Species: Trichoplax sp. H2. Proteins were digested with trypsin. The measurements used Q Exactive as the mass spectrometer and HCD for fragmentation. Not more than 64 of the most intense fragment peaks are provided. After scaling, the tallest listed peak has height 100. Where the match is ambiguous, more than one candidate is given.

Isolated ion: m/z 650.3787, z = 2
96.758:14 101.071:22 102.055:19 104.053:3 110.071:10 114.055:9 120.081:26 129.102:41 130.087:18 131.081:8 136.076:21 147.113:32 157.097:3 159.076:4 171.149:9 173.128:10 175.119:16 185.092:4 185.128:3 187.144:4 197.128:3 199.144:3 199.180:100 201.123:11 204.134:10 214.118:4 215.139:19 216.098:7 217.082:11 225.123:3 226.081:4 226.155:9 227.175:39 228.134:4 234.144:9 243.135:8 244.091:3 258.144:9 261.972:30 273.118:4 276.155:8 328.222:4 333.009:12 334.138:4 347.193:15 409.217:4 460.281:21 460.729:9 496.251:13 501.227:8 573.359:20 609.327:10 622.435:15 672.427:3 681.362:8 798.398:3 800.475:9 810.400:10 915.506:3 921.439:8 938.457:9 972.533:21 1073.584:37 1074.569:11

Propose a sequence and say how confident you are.
1. LLTGDQVILAEK, 99%

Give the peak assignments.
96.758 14 unassigned
101.071 22 immonium Q
102.055 19 immonium E
104.053 3 unassigned
110.071 10 unassigned
114.055 9 unassigned
120.081 26 unassigned
129.102 41 y1-H2O
130.087 18 y1-NH3
131.081 8 int. TG-CO
136.076 21 unassigned
147.113 32 y1
157.097 3 unassigned
159.076 4 int. TG
171.149 9 unassigned
173.128 10 unassigned
175.119 16 unassigned
185.092 4 unassigned
185.128 3 int. LA
187.144 4 int. LT-CO
197.128 3 int. LT-H2O
199.144 3 unassigned
199.180 100 a2
201.123 11 unassigned
204.134 10 unassigned
214.118 4 unassigned
215.139 19 int. LT
216.098 7 int. DQ-CO
217.082 11 unassigned
225.123 3 unassigned
226.081 4 unassigned
226.155 9 unassigned
227.175 39 b2
228.134 4 int. QV
234.144 9 unassigned
243.135 8 unassigned
244.091 3 int. DQ
258.144 9 y2-H2O
261.972 30 unassigned
273.118 4 unassigned
276.155 8 y2
328.222 4 b3
333.009 12 unassigned
334.138 4 unassigned
347.193 15 y3
409.217 4 unassigned
460.281 21 y4
460.729 9 unassigned
496.251 13 unassigned
501.227 8 unassigned
573.359 20 y5
609.327 10 unassigned
622.435 15 unassigned
672.427 3 y6
681.362 8 unassigned
798.398 3 unassigned
800.475 9 y7
810.400 10 unassigned
915.506 3 y8
921.439 8 unassigned
938.457 9 unassigned
972.533 21 y9
1073.584 37 y10
1074.569 11 unassigned

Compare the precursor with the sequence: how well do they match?
Computed m/z 650.3796, giving -1.3 ppm error.

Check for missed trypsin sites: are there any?
The peptide contains none.